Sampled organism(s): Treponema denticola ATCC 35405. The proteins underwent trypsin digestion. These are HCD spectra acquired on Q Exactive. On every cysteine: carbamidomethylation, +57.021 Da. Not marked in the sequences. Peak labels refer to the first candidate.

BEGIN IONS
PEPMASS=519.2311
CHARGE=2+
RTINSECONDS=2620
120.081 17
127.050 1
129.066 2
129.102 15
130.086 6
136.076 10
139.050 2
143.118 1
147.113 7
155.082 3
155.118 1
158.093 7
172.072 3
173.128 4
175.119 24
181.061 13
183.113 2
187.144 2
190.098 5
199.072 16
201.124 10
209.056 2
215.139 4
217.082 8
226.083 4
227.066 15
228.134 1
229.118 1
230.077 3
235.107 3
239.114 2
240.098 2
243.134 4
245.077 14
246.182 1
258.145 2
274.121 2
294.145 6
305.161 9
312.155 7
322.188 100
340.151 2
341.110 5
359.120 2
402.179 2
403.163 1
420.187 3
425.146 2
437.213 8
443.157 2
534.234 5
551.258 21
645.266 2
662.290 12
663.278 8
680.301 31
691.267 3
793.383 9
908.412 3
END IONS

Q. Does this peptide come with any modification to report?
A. No.

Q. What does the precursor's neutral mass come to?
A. Applying (m/z − 1.00728) × 2 yields 1036.448 Da.

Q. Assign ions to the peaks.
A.
ion	m/z
y2	322.19
y5	680.30
y1	175.12
y4	551.26
immonium F	120.08
b2-H2O	227.07
b2	245.08
y5-H2O	662.29
DI-CO internal	201.12
y6	793.38
y2-NH3	305.16
a2	217.08
y5-NH3	663.28
y3	437.21
y1-NH3	158.09
y4-NH3	534.23
END-H2O internal	341.11
IE-CO internal	215.14
IE internal	243.13
y7	908.41
ND internal	230.08
y3-NH3	420.19
END internal	359.12
b3-H2O	340.15
DI internal	229.12

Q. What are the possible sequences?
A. EDIENDFR
Chance of being right: 99%
Other possibilities: none in contention